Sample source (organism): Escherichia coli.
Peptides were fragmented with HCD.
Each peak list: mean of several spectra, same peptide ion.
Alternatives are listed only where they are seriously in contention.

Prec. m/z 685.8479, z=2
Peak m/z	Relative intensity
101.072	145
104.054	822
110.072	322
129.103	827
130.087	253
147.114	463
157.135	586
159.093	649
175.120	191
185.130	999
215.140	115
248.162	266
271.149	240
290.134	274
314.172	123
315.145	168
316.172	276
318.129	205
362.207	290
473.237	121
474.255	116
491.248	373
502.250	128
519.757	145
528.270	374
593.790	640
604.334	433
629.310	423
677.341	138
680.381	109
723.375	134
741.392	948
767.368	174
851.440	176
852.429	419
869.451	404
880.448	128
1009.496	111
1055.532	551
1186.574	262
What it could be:
1. LAMWQHLENTK - confident
Modifications: none | Chemical formula: C61H95N17O17S | Intensity explained: 93% | Organism: Escherichia coli
Ion assignments: immonium Q (101.072), immonium M (104.054), immonium H (110.072), y1-H2O (129.103), y1-NH3 (130.087), y1 (147.114), a2 (157.135), immonium W (159.093), b2 (185.130), y2 (248.162), MW-CO internal (290.134), WQ internal (315.145), b3 (316.172), MW internal (318.129), y3 (362.207), y4-H2O (473.237), a4 (474.255), y4 (491.248), b4 (502.250), y8-NH3 2+ (519.757), y8 2+ (528.270), y9 2+ (593.790), y5 (604.334), y10 2+ (629.310), prec-NH3 2+ (677.341), y6 (741.392), b6 (767.368), y7-H2O (851.440), y7-NH3 (852.429), y7 (869.451), b7 (880.448), b8 (1009.496), y8 (1055.532), y9 (1186.574)